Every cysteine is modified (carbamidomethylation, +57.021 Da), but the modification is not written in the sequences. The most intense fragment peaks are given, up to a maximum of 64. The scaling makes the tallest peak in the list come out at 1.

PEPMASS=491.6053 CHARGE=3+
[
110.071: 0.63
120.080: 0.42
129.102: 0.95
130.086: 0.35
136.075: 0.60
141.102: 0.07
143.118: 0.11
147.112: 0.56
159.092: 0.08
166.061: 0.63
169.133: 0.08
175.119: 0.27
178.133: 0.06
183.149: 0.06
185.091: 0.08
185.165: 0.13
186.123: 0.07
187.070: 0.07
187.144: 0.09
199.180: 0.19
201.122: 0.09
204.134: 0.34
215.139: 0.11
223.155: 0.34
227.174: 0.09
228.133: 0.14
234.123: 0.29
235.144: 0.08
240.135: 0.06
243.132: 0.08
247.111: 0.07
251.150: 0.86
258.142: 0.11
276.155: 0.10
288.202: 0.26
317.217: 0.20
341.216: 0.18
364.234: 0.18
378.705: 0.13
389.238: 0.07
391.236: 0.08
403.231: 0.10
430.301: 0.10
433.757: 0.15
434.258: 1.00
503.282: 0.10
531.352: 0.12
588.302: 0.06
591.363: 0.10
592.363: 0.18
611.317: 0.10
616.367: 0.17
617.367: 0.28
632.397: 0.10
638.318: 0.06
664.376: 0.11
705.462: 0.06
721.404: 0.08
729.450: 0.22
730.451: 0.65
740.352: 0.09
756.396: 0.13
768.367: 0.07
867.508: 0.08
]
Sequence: KYVYGETTTLIGK
Certainty: 0.99
Modified residues: none; Elemental formula: C68H109N15O21; Precursor mass error: +1.2 ppm; Intensity explained: 27%; Backbone bonds with an ion: 9 of 12; Measured neutral mass: 1471.794 Da
Annotated peaks:
mz,ion
129.10,y1-H2O
130.09,y1-NH3
136.08,immonium Y
147.11,y1
186.12,y2-H2O
204.13,y2
317.22,y3
391.24,b3
430.30,y4
531.35,y5
611.32,b5
632.40,y6
740.35,b6

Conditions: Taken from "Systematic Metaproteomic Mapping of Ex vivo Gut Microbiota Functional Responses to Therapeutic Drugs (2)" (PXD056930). Conditions of this sample: organism: human gut metagenome; material: feces (ex vivo cultured gut microbiota). The peptides come from proteins digested with trypsin. For these measurements the instrument was Orbitrap Exploris 480 and fragmentation was done by HCD.